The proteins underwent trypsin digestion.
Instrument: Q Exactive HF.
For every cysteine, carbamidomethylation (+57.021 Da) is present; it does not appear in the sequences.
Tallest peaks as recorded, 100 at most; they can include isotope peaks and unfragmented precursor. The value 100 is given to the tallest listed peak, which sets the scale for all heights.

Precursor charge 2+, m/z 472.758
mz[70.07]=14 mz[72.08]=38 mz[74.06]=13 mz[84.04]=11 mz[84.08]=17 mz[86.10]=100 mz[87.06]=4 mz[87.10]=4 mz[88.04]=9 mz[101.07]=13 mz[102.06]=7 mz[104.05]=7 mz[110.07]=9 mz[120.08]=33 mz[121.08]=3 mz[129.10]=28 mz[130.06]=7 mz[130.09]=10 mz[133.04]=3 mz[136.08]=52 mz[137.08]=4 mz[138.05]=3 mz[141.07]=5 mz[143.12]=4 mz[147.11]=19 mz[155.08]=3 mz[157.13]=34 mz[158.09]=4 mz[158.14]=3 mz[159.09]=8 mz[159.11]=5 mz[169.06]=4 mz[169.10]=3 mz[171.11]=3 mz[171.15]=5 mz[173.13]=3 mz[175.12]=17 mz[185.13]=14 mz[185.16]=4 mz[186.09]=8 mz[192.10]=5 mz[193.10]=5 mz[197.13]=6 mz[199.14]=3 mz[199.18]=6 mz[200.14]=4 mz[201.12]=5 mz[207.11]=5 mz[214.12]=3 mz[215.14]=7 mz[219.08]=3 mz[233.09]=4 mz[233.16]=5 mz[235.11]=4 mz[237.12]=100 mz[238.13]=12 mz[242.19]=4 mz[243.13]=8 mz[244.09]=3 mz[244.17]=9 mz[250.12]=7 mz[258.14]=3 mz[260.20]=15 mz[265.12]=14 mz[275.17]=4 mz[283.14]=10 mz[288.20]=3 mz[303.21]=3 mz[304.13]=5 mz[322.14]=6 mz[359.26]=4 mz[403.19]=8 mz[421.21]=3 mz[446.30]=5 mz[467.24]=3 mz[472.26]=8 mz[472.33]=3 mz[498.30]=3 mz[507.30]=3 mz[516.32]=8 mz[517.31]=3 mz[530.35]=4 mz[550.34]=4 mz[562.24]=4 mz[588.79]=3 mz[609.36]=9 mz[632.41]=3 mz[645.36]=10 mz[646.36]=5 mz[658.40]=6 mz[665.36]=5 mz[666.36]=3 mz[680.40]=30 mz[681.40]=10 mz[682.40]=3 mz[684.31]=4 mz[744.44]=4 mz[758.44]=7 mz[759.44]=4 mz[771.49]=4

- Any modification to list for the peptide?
  No reportable modification.

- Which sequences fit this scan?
  TYAYSVLK
Estimated confidence: 99%

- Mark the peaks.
  72.08	imm(V)
74.06	a1
84.08	imm(K-NH3)
86.10	imm(L/I)
87.10	imm(L/I) 13C
129.10	y1-H2O
130.09	y1-NH3
136.08	imm(Y)
137.08	imm(Y) 13C
147.11	y1
207.11	YA-CO internal
215.14	y4-NH3++
235.11	YA internal
237.12	a2
238.13	a2 13C
242.19	y2-H2O
260.20	y2
265.12	b2
304.13	AYS-H2O internal
322.14	AYS internal
359.26	y3
421.21	AYSV internal
446.30	y4
609.36	y5
680.40	y6
681.40	y6 13C
682.40	y6 13C2

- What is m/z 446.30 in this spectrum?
  The annotation at m/z 446.30 is y4, which stands for the last 4 residues (SVLK), charge 1+.

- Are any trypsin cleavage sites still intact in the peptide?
  No.